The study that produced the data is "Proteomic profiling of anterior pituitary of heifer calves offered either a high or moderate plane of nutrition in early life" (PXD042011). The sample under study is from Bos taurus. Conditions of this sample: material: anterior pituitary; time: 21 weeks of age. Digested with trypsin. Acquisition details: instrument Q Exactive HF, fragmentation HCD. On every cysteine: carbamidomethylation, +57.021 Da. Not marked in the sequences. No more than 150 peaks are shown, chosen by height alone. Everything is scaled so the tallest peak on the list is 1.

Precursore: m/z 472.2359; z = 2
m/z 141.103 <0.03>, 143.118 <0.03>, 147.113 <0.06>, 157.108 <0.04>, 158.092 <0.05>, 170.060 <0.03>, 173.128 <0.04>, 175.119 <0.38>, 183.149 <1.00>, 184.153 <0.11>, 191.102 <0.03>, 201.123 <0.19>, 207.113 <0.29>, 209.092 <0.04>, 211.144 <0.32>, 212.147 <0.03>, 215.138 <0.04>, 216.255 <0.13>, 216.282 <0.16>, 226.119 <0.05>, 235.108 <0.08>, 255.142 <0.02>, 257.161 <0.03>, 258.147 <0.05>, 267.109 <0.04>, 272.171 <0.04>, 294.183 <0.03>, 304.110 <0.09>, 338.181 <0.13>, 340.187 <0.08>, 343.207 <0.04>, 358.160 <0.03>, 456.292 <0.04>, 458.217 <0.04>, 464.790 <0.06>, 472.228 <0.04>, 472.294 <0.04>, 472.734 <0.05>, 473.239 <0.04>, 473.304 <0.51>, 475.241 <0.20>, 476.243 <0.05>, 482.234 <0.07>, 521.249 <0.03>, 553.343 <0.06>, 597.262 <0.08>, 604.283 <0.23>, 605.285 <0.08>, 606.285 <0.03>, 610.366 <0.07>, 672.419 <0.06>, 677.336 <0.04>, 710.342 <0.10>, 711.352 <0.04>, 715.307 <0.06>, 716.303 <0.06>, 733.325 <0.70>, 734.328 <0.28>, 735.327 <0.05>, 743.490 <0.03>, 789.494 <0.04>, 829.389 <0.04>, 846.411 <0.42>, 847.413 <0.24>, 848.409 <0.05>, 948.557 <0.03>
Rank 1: PLEEHYR (confident)
Modified residues: none
Elemental formula: C42H62N12O13
Calculated mass: 942.4559 Da
Bond coverage: 6 of 6
Measured neutral mass: 942.457 Da
Peptide ends: one end was not made by the enzyme
Residues the ladder does not order: none
Annotation: 183.149: a2, 733.325: y5, 846.411: y6, 175.119: y1, 211.144: b2, 734.328: y5 iso1, 847.413: y6 iso1, 604.283: y4, 475.241: y3, 338.181: y2, 184.153: a2 iso1, 340.187: b3, 605.285: y4 iso1, 716.303: y5-NH3, 848.409: y6 iso2, 735.327: y5 iso2, 158.092: y1-NH3, 476.243: y3 iso1, 267.109: int EH, 458.217: y3-NH3, 829.389: y6-NH3, 157.108: y1-H2O, 212.147: b2 iso1, 606.285: y4 iso2, 358.160: y5-H2O^2